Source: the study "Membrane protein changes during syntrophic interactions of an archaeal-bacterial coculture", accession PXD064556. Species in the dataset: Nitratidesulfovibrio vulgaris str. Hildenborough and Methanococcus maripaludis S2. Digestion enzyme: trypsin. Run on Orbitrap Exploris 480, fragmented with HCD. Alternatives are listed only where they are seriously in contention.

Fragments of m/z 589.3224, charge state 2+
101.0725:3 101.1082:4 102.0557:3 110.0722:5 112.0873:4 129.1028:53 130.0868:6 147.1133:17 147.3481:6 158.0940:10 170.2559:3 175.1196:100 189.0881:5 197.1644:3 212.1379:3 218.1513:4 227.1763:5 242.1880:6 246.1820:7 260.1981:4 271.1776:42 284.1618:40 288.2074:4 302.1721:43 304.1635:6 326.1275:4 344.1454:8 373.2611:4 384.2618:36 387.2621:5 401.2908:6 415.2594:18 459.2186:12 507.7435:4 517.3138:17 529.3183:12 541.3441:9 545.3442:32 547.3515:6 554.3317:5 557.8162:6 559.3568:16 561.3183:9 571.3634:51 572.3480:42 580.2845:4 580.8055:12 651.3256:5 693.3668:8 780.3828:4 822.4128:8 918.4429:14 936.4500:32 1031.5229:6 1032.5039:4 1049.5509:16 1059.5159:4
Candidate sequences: {"KLNEMTSNIK": "99%"}
Calculated mass: 1176.6173 Da
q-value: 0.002
Source protein: Riboflavin synthase (ribC, Q6M0T8)
Protein positions: 24-33
Measured neutral mass: 1176.630 Da
Order not shown by the fragments: M5-N8
Annotation: 147.1133 = y1, 260.1981 = y2, 693.3668 = y6, 822.4128 = y7, 936.4500 = y8, 1049.5509 = y9, 242.1880 = b2, 918.4429 = b8, 1031.5229 = b9, 129.1028 = y1-H2O, 130.0868 = y1-NH3, 1032.5039 = y9-NH3, 101.1082 = a1, 580.8055 = parent-NH3++, 102.0557 = imm E